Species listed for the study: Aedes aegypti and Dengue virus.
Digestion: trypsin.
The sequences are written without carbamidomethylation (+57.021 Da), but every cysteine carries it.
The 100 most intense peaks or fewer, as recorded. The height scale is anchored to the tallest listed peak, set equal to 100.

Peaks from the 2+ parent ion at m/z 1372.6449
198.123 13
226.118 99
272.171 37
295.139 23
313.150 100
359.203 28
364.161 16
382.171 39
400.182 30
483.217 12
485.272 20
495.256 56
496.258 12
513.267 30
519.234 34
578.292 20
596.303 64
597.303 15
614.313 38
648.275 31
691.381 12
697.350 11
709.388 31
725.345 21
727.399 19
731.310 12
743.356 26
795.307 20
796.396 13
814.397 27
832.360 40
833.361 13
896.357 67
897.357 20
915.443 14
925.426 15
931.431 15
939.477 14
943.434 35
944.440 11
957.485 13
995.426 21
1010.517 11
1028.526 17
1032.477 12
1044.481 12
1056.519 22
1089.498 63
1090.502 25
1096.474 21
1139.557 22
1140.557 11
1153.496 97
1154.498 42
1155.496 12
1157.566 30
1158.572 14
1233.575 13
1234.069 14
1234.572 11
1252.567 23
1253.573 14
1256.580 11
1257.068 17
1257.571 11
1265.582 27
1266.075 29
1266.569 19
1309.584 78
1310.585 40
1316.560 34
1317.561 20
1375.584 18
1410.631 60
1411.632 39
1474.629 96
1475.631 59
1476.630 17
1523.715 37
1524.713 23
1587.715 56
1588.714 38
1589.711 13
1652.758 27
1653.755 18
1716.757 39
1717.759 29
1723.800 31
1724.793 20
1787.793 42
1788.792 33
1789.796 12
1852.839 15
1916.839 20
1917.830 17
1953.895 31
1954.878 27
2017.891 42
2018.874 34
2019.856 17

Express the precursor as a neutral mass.
With 1.00728 as the proton mass, (m/z − 1.00728) × 2 = 2743.275 Da.

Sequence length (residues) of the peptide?
The peptide has 25 residues.

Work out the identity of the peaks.
y2: 272.171
y3: 359.203
y4: 519.234
y5: 648.275
y6: 795.307
y7: 896.357
y8: 995.426
y9: 1096.474
y10: 1153.496
y11: 1316.560
y13: 1474.629
y14: 1587.715
y15: 1716.757
y16: 1787.793
y17: 1916.839
y18: 2017.891
y23++: 1265.582
b6: 614.313
b7: 727.399
b9: 957.485
b10: 1028.526
b11: 1157.566
y6-CH4SO: 731.310
y7-CH4SO: 832.360
y8-CH4SO: 931.431
y9-CH4SO: 1032.477
y10-CH4SO: 1089.498
y11-CH4SO: 1252.567
y12-CH4SO: 1309.584
y13-CH4SO: 1410.631
y14-CH4SO: 1523.715
y15-CH4SO: 1652.758
y16-CH4SO: 1723.800
y17-CH4SO: 1852.839
y18-CH4SO: 1953.895
y23-CH4SO++: 1233.575
y23-H2O++: 1256.580
b6-H2O: 596.303
b7-H2O: 709.388
b9-H2O: 939.477
b10-H2O: 1010.517
b11-H2O: 1139.557
int PQ-CO: 198.123
int PQ: 226.118
int PQS-H2O: 295.139
int PQS: 313.150
int PQSS: 400.182
int PQSSI: 513.267
b6-H2O isotope: 597.303
y7-CH4SO isotope: 833.361
y7 isotope: 897.357
y10-CH4SO isotope: 1090.502
b11-H2O isotope: 1140.557
y10 isotope: 1154.498
y10 2nd isotope: 1155.496
b11 isotope: 1158.572
y23-CH4SO++ isotope: 1234.069
y23-CH4SO++ 2nd isotope: 1234.572
y11-CH4SO isotope: 1253.573
y23++ isotope: 1266.075
y23++ 2nd isotope: 1266.569
y12-CH4SO isotope: 1310.585
y11 isotope: 1317.561
y13-CH4SO isotope: 1411.632
y13 isotope: 1475.631
y13 2nd isotope: 1476.630
y14-CH4SO isotope: 1524.713
y14 isotope: 1588.714
y14 2nd isotope: 1589.711
y15-CH4SO isotope: 1653.755
y15 isotope: 1717.759
y16-CH4SO isotope: 1724.793
y16 isotope: 1788.792
y16 2nd isotope: 1789.796
y17 isotope: 1917.830

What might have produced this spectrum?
{"ITPQSSITEAELTGYGTVTM[Oxidation]ECSPR": "confident, 99%"}